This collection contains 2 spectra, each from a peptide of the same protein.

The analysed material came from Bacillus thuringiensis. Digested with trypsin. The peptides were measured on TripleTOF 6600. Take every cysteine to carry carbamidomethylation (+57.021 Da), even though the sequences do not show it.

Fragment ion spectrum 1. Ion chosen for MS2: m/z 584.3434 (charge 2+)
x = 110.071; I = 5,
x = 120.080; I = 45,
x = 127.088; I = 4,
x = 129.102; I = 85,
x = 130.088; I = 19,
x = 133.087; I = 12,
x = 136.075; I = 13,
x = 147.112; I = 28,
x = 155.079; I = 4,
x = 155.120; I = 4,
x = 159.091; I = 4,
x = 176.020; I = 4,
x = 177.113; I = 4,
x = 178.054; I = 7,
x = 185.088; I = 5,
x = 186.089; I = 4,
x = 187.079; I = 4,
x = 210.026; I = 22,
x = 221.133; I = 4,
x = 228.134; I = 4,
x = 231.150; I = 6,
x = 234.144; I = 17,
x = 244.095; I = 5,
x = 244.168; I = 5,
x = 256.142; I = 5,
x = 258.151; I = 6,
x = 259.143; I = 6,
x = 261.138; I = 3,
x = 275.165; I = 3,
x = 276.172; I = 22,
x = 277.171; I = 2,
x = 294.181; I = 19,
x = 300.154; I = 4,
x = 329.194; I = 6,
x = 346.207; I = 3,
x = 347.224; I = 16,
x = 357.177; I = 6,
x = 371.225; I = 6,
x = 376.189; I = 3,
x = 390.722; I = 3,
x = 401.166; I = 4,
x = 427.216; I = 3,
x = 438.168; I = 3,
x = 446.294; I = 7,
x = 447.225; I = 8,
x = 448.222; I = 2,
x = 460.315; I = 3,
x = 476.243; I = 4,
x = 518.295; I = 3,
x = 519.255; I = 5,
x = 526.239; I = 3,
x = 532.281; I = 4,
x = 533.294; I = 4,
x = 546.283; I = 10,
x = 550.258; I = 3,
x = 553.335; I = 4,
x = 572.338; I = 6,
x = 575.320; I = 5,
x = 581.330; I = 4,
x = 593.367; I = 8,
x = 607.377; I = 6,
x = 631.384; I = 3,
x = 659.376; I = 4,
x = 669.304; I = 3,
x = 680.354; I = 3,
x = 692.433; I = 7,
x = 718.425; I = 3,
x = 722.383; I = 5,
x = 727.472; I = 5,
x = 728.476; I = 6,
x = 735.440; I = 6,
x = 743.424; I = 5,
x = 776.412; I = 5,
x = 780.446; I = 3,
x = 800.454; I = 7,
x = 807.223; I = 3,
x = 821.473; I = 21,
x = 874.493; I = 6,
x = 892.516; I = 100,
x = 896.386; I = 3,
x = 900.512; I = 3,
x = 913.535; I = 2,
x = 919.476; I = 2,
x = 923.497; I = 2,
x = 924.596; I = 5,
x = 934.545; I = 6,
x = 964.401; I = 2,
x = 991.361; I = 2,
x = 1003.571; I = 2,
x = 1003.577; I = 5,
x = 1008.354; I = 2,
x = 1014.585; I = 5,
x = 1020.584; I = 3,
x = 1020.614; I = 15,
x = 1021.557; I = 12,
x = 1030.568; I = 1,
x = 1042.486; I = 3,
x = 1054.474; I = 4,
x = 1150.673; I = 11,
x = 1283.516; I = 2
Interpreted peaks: 147.112: y1 | 234.144: y2 | 347.224: y3 | 446.294: y4 | 593.367: y5 | 692.433: y6 | 821.473: y7 | 892.516: y8 | 1020.614: y9 | 276.172: b2 | 476.243: b4 | 575.320: b5 | 722.383: b6 | 934.545: b8 | 1021.557: b9 | 129.102: y1-H2O | 130.088: y1-NH3 | 874.493: y8-H2O | 1003.577: y9-NH3 | 259.143: b2-NH3 | 329.194: b3-H2O | 1003.571: b9-H2O | 300.154: int AEV | 447.225: int AEVF | 120.080: immonium F
Best candidate: FKAEVFVLSK
Certainty: 0.99
Other candidates: none found

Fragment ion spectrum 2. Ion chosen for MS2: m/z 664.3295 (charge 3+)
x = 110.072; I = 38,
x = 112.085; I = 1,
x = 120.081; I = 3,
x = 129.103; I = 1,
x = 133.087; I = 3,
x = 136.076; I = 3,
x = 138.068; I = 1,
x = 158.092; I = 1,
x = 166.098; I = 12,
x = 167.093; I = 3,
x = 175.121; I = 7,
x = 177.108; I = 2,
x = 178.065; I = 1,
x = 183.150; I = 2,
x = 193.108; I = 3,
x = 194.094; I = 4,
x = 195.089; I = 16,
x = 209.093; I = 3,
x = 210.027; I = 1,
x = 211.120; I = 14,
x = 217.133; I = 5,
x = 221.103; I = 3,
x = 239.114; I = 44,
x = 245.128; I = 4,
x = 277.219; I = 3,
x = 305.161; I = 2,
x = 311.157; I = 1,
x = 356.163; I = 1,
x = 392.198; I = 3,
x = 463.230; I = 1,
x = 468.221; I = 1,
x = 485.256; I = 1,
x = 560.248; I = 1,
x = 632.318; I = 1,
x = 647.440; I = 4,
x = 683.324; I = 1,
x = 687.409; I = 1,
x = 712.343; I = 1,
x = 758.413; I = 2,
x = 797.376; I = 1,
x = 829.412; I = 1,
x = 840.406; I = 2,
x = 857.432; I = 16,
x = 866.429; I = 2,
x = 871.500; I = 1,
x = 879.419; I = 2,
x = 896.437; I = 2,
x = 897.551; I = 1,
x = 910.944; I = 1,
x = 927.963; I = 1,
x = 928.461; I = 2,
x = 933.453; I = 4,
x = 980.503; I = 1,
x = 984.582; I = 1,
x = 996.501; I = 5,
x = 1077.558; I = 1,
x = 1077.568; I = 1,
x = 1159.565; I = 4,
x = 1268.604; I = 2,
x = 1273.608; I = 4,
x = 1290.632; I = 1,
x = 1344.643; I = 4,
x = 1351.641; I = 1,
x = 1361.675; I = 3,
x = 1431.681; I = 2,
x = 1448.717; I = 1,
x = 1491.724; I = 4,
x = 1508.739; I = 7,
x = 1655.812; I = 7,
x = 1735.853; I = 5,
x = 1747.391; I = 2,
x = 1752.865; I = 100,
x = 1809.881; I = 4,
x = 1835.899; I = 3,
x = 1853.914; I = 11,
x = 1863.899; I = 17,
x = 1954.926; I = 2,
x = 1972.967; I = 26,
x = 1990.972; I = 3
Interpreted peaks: 175.121: y1 | 485.256: y3 | 632.318: y4 | 857.432: y6 | 1290.632: y9 | 1361.675: y10 | 1508.739: y11 | 1655.812: y12 | 1752.865: y13 | 1853.914: y14 | 239.114: b2 | 158.092: y1-NH3 | 305.161: y2-NH3 | 468.221: y3-NH3 | 840.406: y6-NH3 | 996.501: y7-NH3 | 1159.565: y8-NH3 | 1273.608: y9-NH3 | 1344.643: y10-NH3 | 1491.724: y11-NH3 | 1735.853: y13-NH3 | 1835.899: y14-H2O | 221.103: b2-H2O | 683.324: b6-H2O | 797.376: b7-H2O | 211.120: a2 | 1990.972: parent | 217.133: int PF-CO | 245.128: int PF | 392.198: int PFF | 463.230: int PFFA | 110.072: immonium H | 112.085: immonium R-NH3 | 120.081: immonium F | 136.076: immonium Y
Best candidate: HTPFFANYRPQFYFR
Certainty: 0.99
Other candidates: none found

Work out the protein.
Elongation factor Tu (tuf, Q6HPR0).

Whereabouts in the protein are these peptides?
FKAEVFVLSK (306-315), HTPFFANYRPQFYFR (321-335).

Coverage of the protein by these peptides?
6%, that is 25 of 395 residues.